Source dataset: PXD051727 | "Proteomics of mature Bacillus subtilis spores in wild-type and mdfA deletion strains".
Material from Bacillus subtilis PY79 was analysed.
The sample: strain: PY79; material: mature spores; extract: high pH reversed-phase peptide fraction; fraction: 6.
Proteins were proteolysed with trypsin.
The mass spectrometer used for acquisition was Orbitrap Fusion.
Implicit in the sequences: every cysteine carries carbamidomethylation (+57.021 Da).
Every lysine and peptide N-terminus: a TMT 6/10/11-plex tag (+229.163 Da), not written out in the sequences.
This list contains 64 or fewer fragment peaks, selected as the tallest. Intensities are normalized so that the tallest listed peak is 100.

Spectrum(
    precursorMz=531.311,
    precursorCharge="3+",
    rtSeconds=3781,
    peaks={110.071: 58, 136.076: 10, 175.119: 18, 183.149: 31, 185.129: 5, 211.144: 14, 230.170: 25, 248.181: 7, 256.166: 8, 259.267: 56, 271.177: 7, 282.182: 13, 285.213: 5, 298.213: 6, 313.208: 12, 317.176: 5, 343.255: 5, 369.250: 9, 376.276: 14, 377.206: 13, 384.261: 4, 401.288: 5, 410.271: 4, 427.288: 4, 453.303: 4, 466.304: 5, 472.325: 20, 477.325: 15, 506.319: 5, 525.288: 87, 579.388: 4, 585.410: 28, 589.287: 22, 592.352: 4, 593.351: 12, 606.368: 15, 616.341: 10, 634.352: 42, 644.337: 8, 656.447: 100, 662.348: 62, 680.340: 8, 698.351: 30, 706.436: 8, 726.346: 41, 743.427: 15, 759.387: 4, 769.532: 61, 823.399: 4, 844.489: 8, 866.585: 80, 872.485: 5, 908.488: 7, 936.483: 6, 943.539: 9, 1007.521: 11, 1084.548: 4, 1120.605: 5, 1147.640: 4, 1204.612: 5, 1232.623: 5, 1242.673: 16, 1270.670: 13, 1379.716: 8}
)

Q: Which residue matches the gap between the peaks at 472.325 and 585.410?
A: The two peaks differ by 113.085; this matches leucine or isoleucine (L/I), residue mass 113.084.

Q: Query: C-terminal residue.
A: Arginine, written R.

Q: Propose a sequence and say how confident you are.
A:
1) M[Oxidation]PDHPLALALIR | 99%

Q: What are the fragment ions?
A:
- y1, 175.119
- y3, 401.288
- y4, 472.325
- y5, 585.410
- y6, 656.447
- y7, 769.532
- y8, 866.585
- b1, 377.206
- b3, 589.287
- b4, 726.346
- b5, 823.399
- b6, 936.483
- b7, 1007.521
- b8, 1120.605
- y2-NH3, 271.177
- y3-NH3, 384.261
- b3-CH4SO, 525.288
- b4-CH4SO, 662.348
- b6-CH4SO, 872.485
- a4, 698.351
- a6, 908.488
- int. PL-CO, 183.149
- int. LA, 185.129
- int. PL, 211.144
- int. ALA, 256.166
- int. PLA, 282.182
- int. LAL, 298.213
- int. LALA, 369.250
- int. PLALA, 466.304
- int. PLALAL, 579.388
- Imm-H, 110.071
- cleaved tag, 230.170

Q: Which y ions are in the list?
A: y1, y3, y4, y5, y6, y7 and y8.

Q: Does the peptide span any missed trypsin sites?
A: No.

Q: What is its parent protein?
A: Threonylcarbamoyl-AMP synthase (ywlC, P39153), residues 128 to 139.

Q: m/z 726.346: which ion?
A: m/z 726.346 is due to b4, that is, the first 4 residues (MPDH), charge 1+.